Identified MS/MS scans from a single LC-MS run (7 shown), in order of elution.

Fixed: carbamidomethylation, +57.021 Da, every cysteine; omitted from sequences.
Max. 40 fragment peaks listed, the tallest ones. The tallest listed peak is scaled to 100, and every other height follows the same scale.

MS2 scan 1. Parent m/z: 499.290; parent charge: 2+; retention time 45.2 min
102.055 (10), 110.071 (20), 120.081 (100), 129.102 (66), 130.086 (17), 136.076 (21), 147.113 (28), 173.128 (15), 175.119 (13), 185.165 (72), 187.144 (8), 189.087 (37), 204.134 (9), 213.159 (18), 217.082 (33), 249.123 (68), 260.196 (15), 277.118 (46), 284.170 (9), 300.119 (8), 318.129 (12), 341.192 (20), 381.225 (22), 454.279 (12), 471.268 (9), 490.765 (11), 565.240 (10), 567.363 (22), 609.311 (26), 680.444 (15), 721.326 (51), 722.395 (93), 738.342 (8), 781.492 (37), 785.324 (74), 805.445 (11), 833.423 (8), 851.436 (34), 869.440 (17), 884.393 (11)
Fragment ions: 147.113 (y1 +K), 204.134 (y2 +G), 341.192 (y3 +H), 454.279 (y4 +L), 567.363 (y5 +L), 680.444 (y6 +L), 781.492 (y7 +T), 217.082 (b2 +SE), 318.129 (b3 +T), 129.102 (y1-H2O), 130.086 (y1-NH3), 300.119 (b3-H2O), 189.087 (a2), 102.055 (imm E), 110.071 (imm H)
Ranked matches:
* SETLLLHGK [99%]
Neutral mass: 996.565 Da
Order not fixed by the main ion series: S1-E2

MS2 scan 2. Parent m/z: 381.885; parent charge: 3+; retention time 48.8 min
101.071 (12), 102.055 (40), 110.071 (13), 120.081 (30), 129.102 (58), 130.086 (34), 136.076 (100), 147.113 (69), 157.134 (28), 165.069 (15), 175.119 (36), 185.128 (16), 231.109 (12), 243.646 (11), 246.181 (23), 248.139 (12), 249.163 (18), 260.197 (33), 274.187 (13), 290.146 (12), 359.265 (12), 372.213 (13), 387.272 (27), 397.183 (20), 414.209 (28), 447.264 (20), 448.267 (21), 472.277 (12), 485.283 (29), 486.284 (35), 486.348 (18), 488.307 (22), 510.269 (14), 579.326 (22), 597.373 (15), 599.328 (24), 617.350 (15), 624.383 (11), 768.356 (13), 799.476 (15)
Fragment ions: 147.113 (y1 +K), 246.181 (y2 +V), 359.265 (y3 +L), 488.307 (y4 +E), 617.350 (y5 +E), 414.209 (b3 +QRE), 129.102 (y1-H2O), 130.086 (y1-NH3), 397.183 (b3-NH3), 510.269 (b4-NH3), 768.356 (b6-NH3), 101.071 (a1), 102.055 (imm E)
Ranked matches:
* QREIEELVK [99%]
Neutral mass: 1142.633 Da
Order not fixed by the main ion series: Q1-E3

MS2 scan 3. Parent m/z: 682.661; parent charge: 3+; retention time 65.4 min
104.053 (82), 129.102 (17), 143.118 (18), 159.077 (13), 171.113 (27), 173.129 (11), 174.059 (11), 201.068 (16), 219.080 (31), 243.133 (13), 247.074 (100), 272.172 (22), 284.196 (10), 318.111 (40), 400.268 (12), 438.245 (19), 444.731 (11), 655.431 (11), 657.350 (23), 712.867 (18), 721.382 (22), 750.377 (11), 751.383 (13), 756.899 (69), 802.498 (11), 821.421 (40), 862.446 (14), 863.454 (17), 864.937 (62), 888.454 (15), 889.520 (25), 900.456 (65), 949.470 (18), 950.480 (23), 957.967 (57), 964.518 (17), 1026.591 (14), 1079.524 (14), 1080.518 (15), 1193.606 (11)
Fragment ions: 272.172 (y2 +PR), 400.268 (y3 +K), 655.431 (y6 +AAL), 802.498 (y7 +F), 889.520 (y8 +S), 1026.591 (y9 +H), 657.350 (y12++ +TDA), 721.382 (y13++ +Q), 756.899 (y14++ +A), 821.421 (y15++ +E), 864.937 (y16++ +S), 900.456 (y17++ +A), 957.967 (y18++ +D), 247.074 (b2 +MD), 318.111 (b3 +A), 712.867 (y13-NH3++), 219.080 (a2), 159.077 (int(AS)), 104.053 (imm M)
Ranked matches:
* MDASEAQTDAHSFAALKPR [99%]
Neutral mass: 2044.961 Da
Order not fixed by the main ion series: T8-A10, A14-L16, P18-R19

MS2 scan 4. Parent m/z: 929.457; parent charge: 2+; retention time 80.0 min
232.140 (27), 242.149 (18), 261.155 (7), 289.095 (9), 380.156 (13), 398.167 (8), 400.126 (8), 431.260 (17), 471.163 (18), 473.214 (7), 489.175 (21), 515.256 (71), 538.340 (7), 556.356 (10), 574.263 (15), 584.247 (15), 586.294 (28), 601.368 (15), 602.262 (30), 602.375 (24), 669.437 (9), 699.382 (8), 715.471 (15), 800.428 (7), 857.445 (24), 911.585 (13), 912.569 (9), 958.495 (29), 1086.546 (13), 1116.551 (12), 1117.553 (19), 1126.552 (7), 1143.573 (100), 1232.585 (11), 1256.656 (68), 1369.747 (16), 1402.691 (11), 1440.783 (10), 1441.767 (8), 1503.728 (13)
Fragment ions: 232.140 (y2 +GR), 515.256 (y5 +PAD), 586.294 (y6 +A), 699.382 (y7 +L), 800.428 (y8 +T), 857.445 (y9 +G), 958.495 (y10 +T), 1086.546 (y11 +Q), 1143.573 (y12 +G), 1256.656 (y13 +I), 1369.747 (y14 +I), 1440.783 (y15 +A), 489.175 (b5), 602.262 (b6 +I), 1126.552 (y12-NH3), 400.126 (b4-H2O), 471.163 (b5-H2O), 584.247 (b6-H2O), 574.263 (a6), 289.095 (int(AGC))
Ranked matches:
* EAGCAIIGQTGTLAPADGR [99%]
Neutral mass: 1856.899 Da
Order not fixed by the main ion series: E1-C4, P15-D17, G18-R19

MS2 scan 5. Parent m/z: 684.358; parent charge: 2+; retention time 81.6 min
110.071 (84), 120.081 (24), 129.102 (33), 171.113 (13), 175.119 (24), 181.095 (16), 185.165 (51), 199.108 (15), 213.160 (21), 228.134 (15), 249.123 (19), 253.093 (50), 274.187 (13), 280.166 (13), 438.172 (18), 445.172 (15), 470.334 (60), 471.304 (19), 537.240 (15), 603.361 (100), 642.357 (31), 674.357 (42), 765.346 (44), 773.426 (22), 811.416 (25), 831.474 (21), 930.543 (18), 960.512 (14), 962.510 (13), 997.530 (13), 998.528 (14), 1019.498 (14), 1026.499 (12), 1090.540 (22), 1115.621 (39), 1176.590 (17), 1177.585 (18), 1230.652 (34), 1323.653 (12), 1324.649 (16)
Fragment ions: 175.119 (y1 +R), 603.361 (y5), 831.474 (y7 +LD), 930.543 (y8 +V), 1115.621 (y10 +GQ), 1230.652 (y11 +D), 253.093 (b2 +HD), 438.172 (b4 +GQ), 537.240 (b5 +V), 765.346 (b7 +LD), 228.134 (int(QV)), 110.071 (imm H), 120.081 (imm F)
Ranked matches:
* HDGQVLDPLFAR [99%]
Neutral mass: 1366.701 Da
Order not fixed by the main ion series: G3-Q4, L6-D7, P8-A11
Probably mixed in: VIDAVKENQIPTVFSESTVSDKPAR/4 at m/z 683.37, with 213.160 (b2), 471.304 (y4), 960.512 (y9), 997.530 (b9), 1176.590 (y11), 1323.653 (y12)

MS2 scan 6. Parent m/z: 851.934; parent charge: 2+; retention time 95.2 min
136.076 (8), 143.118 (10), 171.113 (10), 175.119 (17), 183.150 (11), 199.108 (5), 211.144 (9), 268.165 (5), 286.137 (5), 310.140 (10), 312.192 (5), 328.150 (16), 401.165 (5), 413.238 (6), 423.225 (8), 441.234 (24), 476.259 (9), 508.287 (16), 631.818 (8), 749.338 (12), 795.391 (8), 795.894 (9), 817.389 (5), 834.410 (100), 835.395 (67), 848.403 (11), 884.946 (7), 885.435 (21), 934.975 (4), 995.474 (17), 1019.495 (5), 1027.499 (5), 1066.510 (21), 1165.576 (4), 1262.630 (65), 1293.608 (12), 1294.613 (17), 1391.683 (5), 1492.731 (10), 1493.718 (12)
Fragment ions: 175.119 (y1 +R), 749.338 (y7), 848.403 (y8 +V), 995.474 (y9 +F), 1066.510 (y10 +A), 1165.576 (y11 +V), 1262.630 (y12 +P), 631.818 (y12++), 1391.683 (y13 +E), 1492.731 (y14 +T), 795.391 (y15++ +P), 211.144 (b2 +LP), 312.192 (b3 +T), 441.234 (b4 +E), 423.225 (b4-H2O), 183.150 (a2), 413.238 (a4), 268.165 (int(PVA)), 310.140 (int(PTE-H2O)), 328.150 (int(PTE)), 795.894 (y15++ 13C)
Ranked matches:
* LPTEPVAFVCNAATGR [99%]
Neutral mass: 1701.853 Da
Order not fixed by the main ion series: C10-G15

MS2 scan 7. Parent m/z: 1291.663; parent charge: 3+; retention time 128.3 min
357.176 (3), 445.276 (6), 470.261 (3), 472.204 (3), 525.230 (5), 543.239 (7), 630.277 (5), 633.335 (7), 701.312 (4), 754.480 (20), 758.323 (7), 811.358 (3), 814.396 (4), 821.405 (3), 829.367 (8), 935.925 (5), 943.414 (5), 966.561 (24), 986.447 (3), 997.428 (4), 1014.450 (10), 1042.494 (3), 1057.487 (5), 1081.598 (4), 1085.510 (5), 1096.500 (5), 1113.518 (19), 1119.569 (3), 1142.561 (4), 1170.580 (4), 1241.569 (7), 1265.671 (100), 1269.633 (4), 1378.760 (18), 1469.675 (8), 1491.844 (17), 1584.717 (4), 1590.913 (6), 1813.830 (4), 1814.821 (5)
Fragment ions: 445.276 (y4), 754.480 (y7 +PLV), 966.561 (y9 +PD), 1081.598 (y10 +D), 1265.671 (y12 +PS), 633.335 (y12++), 1378.760 (y13 +L), 1491.844 (y14 +I), 1590.913 (y15 +V), 472.204 (b5), 543.239 (b6 +A), 630.277 (b7 +S), 758.323 (b8 +Q), 829.367 (b9 +A), 943.414 (b10 +N), 1014.450 (b11 +A), 1113.518 (b12 +V), 1241.569 (b13 +Q), 1469.675 (b15 +DL), 1584.717 (b16 +D), 1813.830 (b18 +TQ), 525.230 (b6-H2O), 811.358 (b9-H2O), 997.428 (b11-NH3), 1096.500 (b12-NH3), 986.447 (a11), 357.176 (int(QDL)), 1814.821 (b18 13C)
Ranked matches:
* TSPDAASQANAVQDLDTQGIDALVILPSDPDPLVNAIK [99%]
Neutral mass: 3871.967 Da
Order not fixed by the main ion series: T1-A5, D14-L15, T17-Q18, G19-L23, P27-S28, P30-D31, P32-V34, N35-K38

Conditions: Peptides were produced with trypsin as the protease. The measurements used Orbitrap Exploris 480 as the mass spectrometer and HCD for fragmentation.